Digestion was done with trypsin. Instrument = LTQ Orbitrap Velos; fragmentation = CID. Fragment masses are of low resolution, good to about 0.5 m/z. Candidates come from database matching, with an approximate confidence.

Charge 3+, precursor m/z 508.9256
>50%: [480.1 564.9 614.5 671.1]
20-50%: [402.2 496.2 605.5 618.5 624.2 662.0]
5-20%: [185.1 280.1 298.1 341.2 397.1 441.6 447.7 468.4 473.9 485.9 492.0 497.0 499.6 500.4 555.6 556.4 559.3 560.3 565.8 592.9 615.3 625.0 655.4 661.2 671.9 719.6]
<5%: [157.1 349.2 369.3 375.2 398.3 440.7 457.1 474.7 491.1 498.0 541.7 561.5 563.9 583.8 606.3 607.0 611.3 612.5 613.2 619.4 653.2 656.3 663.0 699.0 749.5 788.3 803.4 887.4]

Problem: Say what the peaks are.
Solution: 157.1 a2 | 185.1 b2 | 280.1 b3-H2O | 298.1 b3 | 341.2 y3 | 375.2 y7²⁺ | 397.1 b4 | 398.3 b4 13C | 440.7 y8²⁺ | 447.7 y12³⁺ | 480.1 y13³⁺ | 485.9 b9²⁺ | 564.9 y10²⁺ | 592.9 b11²⁺ | 614.5 y11²⁺ | 661.2 b12²⁺ | 671.1 y12²⁺

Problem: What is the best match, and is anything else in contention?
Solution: {"SPIVTFMGHVDHGK": "high, 99%"}

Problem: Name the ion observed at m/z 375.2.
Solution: That's y7²⁺ at m/z 375.2, in other words the last 7 residues (GHVDHGK), charge 2+.

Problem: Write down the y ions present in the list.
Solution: y3, y7, y8, y10, y11, y12 and y13.